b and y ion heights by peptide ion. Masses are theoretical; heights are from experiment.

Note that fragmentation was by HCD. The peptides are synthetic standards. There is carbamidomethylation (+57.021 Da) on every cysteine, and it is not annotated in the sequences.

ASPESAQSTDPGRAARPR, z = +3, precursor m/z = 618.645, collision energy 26
159.076 (11%) [b2]; 175.119 (4%) [y1]; 440.765 (100%) [y8++]; 548.802 (4%) [y10++]; 592.318 (15%) [y11++]; 656.347 (19%) [y12++]; 691.866 (19%) [y13++]; 735.382 (41%) [y14++]; 799.903 (15%) [y15++]; 848.430 (44%) [y16++];
974.406 (11%) [b10]

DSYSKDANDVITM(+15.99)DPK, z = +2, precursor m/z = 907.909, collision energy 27
147.113 (4%) [y1]; 244.166 (100%) [y2]; 359.193 (4%) [y3]; 366.130 (5%) [b3]; 453.162 (8%) [b4]; 506.228 (4%) [y4]; 581.257 (4%) [b5]; 607.276 (16%) [y5]; 681.832 (9%) [y12++]; 696.284 (9%) [b6];
720.360 (10%) [y6]; 725.348 (18%) [y13++]; 767.321 (8%) [b7]; 806.880 (9%) [y14++]; 819.428 (11%) [y7]; 850.396 (18%) [y15++]; 881.364 (4%) [b8]; 934.455 (7%) [y8]; 996.391 (8%) [b9]; 1048.498 (11%) [y9];
1095.459 (4%) [b10]; 1119.535 (14%) [y10]; 1208.543 (8%) [b11]; 1234.562 (27%) [y11]; 1309.591 (2%) [b12]; 1362.657 (4%) [y12]; 1449.689 (4%) [y13]; 1456.626 (4%) [b13]; 1571.653 (53%) [b14]

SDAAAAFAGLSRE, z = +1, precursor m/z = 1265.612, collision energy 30
274.103 (3%) [b3]; 304.162 (2%) [y2]; 345.140 (2%) [b4]; 391.194 (2%) [y3]; 416.178 (5%) [b5]; 487.215 (9%) [b6]; 561.299 (4%) [y5]; 632.336 (4%) [y6]; 634.283 (6%) [b7]; 705.320 (5%) [b8];
779.405 (3%) [y7]; 850.442 (3%) [y8]; 875.426 (2%) [b10]; 921.479 (2%) [y9]; 1063.553 (100%) [y11]; 1118.559 (13%) [b12]

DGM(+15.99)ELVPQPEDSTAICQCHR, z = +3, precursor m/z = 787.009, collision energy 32
175.119 (17%) [y1]; 320.091 (30%) [b3]; 449.134 (31%) [b4]; 472.209 (13%) [y3]; 562.218 (27%) [b5]; 600.267 (5%) [y4]; 661.286 (11%) [b6]; 737.314 (100%) [y12++]; 760.298 (25%) [y5]; 849.870 (63%) [y14++];
873.382 (19%) [y6]; 899.404 (20%) [y15++]; 944.419 (13%) [y7]; 1045.467 (14%) [y8]; 1132.499 (19%) [y9]; 1473.621 (56%) [y12]

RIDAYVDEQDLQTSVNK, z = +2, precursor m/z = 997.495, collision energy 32
147.113 (19%) [y1]; 261.156 (100%) [y2]; 360.224 (23%) [y3]; 385.219 (73%) [b3]; 447.256 (42%) [y4]; 456.257 (12%) [b4]; 548.304 (42%) [y5]; 603.275 (19%) [b10++]; 619.320 (27%) [b5]; 676.362 (23%) [y6];
718.388 (58%) [b6]; 774.370 (12%) [b13++]; 789.446 (27%) [y7]; 833.415 (85%) [b7]; 904.473 (4%) [y8]; 962.458 (38%) [b8]; 1032.532 (4%) [y9]; 1090.516 (31%) [b9]; 1161.575 (15%) [y10]; 1205.543 (88%) [b10];
1276.602 (4%) [y11]; 1318.627 (42%) [b11]; 1446.686 (23%) [b12]; 1733.834 (4%) [b15]